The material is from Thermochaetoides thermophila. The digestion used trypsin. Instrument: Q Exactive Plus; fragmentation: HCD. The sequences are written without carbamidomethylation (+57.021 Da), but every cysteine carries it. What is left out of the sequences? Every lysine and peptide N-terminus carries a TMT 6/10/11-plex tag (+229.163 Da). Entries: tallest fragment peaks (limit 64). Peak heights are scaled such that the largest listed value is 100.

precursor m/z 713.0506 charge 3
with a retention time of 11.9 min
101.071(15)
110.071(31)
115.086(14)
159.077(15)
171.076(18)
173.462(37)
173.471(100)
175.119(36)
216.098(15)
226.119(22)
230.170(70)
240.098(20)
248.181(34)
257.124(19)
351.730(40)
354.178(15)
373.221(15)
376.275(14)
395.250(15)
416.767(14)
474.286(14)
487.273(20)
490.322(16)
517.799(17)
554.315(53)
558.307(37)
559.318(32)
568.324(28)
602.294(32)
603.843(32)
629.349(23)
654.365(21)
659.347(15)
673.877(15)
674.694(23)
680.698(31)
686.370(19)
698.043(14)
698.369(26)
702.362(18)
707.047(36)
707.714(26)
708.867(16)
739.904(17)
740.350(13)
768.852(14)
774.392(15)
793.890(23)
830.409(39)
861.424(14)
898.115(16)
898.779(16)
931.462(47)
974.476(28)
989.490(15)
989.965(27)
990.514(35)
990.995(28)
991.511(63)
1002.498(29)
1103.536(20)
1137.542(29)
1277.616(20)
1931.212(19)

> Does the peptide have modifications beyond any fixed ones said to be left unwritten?
No.

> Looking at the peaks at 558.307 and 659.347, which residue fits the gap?
A difference of 101.040 is observed; it matches threonine (T), residue mass 101.048.

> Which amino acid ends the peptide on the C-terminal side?
That is proline (P).

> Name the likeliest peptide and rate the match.
1) KDSASSTATGNTANTRP (confidence 99%)

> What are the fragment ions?
230.170: whole tag
351.730: b2++
373.221: y3
395.250: b3++
474.286: b5++
517.799: b6++
558.307: y5
559.318: b7-H2O++
568.324: b7++
603.843: b8++
654.365: b9++
659.347: y6
673.877: b10-H2O++
707.047: precursor-H2O+++
739.904: b11++
830.409: y8
931.462: y9
1002.498: y10
1103.536: y11
1277.616: y13